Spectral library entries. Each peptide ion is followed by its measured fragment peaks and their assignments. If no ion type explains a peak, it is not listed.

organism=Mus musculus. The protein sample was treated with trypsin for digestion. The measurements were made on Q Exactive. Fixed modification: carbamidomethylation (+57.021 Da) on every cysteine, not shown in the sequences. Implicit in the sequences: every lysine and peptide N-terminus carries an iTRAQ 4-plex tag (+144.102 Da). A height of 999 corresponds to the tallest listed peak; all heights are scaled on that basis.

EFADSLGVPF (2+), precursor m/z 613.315
120.081	41	immonium F
145.108	19	cleaved tag
166.086	17	y1
246.157	33	a1
263.139	999	y2
274.151	91	b1
421.220	92	b2
464.264	23	a3
492.258	131	b3
589.274	22	b4-H2O
607.285	347	b4
666.323	30	a5
676.306	139	b5-H2O
694.317	296	b5
779.409	45	a6
789.391	109	b6-H2O
807.402	71	b6
846.410	39	b7-H2O
864.422	350	b7
935.494	19	a8
963.490	10	b8
P(correct): 99%

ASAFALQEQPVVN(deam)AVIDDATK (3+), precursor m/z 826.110
101.071	77	immonium Q
120.081	71	immonium F
145.108	233	cleaved tag
159.076	44	internal SA
169.133	309	internal PV-CO
197.128	236	internal PV
240.098	99	internal QE-H2O
242.150	78	internal LQ
258.108	118	internal QE
286.139	94	internal VN(deam)A
291.214	534	y1
296.196	45	internal PVV
303.178	48	b2
346.220	57	a3
374.216	262	b3
392.263	200	y2
463.299	300	y3
493.290	155	a4
521.284	517	b4
564.326	46	a5
578.327	226	y4
592.321	999	b5
693.354	205	y5
705.406	346	b6
806.440	164	y6
833.465	188	b7
905.506	105	y7
962.506	137	b8
976.543	117	y8
1090.566	108	b9
1091.568	245	y9
1190.634	79	y10
P(correct): 99%

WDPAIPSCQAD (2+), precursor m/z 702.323
101.071	54	immonium Q
133.043	159	immonium C(cam)
145.109	223	cleaved tag
157.097	56	internal PS-CO
159.092	40	immonium W
167.081	33	internal PS-H2O
169.097	34	internal PA
185.092	117	internal PS
248.070	82	internal SC
284.125	40	internal DPA
289.097	211	internal CQ
315.129	86	y3-H2O
327.112	220	internal PSC-H2O
331.189	194	b1
345.123	133	internal PSC
360.133	73	internal CQA
376.128	71	internal SCQ
446.216	999	b2
447.166	42	internal SCQA
473.181	209	internal PSCQ
476.144	60	y4-NH3
493.170	58	y4
543.269	89	b3
544.219	122	internal PSCQA
586.311	166	a4
614.306	901	b4
660.233	37	y6-NH3
677.255	149	y6
699.396	190	a5
727.391	333	b5
P(correct): 99%

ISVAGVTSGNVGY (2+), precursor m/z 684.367
127.050	30	internal SG-H2O
136.076	183	immonium Y
145.061	50	internal SG
145.108	162	cleaved tag
171.076	60	internal TS-H2O
172.072	69	internal GN
182.081	196	y1
186.124	56	internal NV-CO
189.087	71	internal TS
214.119	49	internal NV
230.198	59	a1
239.103	148	y2
258.193	131	b1
259.104	121	internal SGN
271.140	31	internal GNV
327.216	28	b2-H2O
345.225	158	b2
358.171	31	internal SGNV
360.151	82	internal TSGN
416.299	155	a3
426.284	111	b3-H2O
444.294	330	b3
487.336	28	a4
515.331	388	b4
572.353	999	b5
643.426	173	a6
671.421	567	b6
754.458	131	b7-H2O
772.469	149	b7
841.489	41	b8-H2O
898.513	88	b9-H2O
916.524	45	b9
1002.567	36	a10
1030.566	121	b10
P(correct): 99%